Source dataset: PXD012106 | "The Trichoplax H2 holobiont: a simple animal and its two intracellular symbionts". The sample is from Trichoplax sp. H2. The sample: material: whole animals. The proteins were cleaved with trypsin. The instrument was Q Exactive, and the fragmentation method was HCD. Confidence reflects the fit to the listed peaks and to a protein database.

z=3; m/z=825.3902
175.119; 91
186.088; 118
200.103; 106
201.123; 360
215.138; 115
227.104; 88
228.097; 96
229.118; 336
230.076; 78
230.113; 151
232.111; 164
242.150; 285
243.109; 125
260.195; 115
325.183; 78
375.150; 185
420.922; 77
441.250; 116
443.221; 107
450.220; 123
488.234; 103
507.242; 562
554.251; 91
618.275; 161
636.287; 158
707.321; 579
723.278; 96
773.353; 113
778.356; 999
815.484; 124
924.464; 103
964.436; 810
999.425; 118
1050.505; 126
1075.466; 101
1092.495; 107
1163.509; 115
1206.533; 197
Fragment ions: internal NA at 186.088, a2 at 201.123, b2 at 229.118, internal QT at 230.113, internal LQ at 242.150, internal QN at 243.109, internal EGST at 375.150, y4 at 450.220, y5 at 507.242, y6-H2O at 618.275, y6 at 636.287, y7 at 707.321, y8 at 778.356, y9 at 964.436, y10-NH3 at 1075.466, y10 at 1092.495, y11 at 1206.533
Assignment: IDLQTQNVGNNANQWAAEGSTDK
Certainty: 0.90
Chemical formula: C102H160N32O40
Monoisotopic mass: 2473.1470 Da
Explained intensity: 71%
Backbone bonds with an ion: 9 of 22
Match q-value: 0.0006
Source protein: Uncharacterized protein (TRIADDRAFT_57006, B3RX59)